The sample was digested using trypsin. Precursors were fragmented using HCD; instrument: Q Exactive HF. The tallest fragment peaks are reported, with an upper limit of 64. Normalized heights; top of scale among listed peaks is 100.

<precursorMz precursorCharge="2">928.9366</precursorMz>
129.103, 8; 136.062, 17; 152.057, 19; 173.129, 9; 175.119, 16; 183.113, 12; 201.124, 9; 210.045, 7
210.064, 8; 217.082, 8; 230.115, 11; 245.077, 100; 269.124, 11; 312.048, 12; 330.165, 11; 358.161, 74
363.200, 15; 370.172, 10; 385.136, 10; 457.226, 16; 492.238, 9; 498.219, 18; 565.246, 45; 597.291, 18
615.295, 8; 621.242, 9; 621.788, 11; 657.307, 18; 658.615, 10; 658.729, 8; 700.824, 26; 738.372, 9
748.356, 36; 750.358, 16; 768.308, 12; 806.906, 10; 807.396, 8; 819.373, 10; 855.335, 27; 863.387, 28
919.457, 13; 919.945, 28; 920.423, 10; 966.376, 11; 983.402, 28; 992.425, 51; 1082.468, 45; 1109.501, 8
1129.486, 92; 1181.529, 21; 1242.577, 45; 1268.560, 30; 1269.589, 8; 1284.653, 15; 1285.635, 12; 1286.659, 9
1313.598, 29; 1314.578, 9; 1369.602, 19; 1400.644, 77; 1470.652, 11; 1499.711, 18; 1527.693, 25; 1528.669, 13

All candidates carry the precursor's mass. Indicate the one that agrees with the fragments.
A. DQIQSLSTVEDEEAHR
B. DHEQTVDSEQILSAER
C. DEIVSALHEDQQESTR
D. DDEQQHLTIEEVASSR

DEIVSALHEDQQESTR, candidate C. In terms of matched b and y ions, the counts are 2 for A, 2 for B, 22 for C and 1 for D.

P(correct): 99%
Fragment assignments:
- b2, 245.08
- y9, 1129.49
- y12, 1400.64
- b3, 358.16
- y8, 992.43
- y10, 1242.58
- y9 2+, 565.25
- y6, 748.36
- y11, 1313.60
- y7, 863.39
- y12 2+, 700.82
- b6-H2O, 597.29
- y11 2+, 657.31
- y13, 1499.71
- b4, 457.23
- y1, 175.12
- y13 2+, 750.36
- y3, 363.20
- y10 2+, 621.79
- a3, 330.17
- precursor-NH3 2+, 920.42
- y14 2+, 806.91
- y4, 492.24
- a2, 217.08
- b10, 1109.50
- b6, 615.30